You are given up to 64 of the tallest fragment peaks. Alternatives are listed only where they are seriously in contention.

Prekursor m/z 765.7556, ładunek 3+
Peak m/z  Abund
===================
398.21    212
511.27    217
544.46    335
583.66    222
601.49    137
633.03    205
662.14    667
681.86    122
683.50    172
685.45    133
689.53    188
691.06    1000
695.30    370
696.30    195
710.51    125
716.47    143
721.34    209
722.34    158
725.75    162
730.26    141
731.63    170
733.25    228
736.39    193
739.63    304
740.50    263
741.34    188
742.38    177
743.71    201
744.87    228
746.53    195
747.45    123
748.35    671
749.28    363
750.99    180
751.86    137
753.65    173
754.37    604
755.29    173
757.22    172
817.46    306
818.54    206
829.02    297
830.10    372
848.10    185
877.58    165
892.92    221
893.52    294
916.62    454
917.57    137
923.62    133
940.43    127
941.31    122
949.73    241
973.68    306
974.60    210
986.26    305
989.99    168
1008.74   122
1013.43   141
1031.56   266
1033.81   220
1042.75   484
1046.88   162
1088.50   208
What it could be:
#1 VLNALKPEKDVDGVTD(cam)INLGK (confidence 0.45)
#2 VLNALKPEKD(cam)VDGVTDINLGK (confidence 0.05)
#3 VLNALKPE(cam)KDVDGVTDINLGK (confidence 0.05)
#4 another sequence or form (confidence 0.45)
Marked peaks, assuming the first:
398.21  b4
511.27  b5
544.46  y5
662.14  b12 2+
695.30  y19 3+
716.47  y6
817.46  y7
818.54  y7 isotope
829.02  y15 2+
916.62  y8
917.57  y8 isotope
949.73  y17 2+
973.68  y9
974.60  y9 isotope
1046.88  b19 2+
1088.50  y10

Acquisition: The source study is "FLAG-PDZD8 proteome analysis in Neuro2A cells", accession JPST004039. The analysed material came from Mus musculus. The study identifies proteins that associate with PDZD8 in mouse Neuro2A cells. FLAG-PDZD8 complexes were immunopurified from cells stably expressing FLAG-PDZD8 or a control vector, separated by SDS-PAGE and analysed by shotgun proteomics, with proteins found in the control subtracted. The sample: strain: Neuro2A; material: cells; extract: anti-FLAG immunoprecipitate. Protease used: trypsin. Mass spectrometer used: LTQ Orbitrap. Fragments were measured at unit resolution, so match them within 0.5 m/z.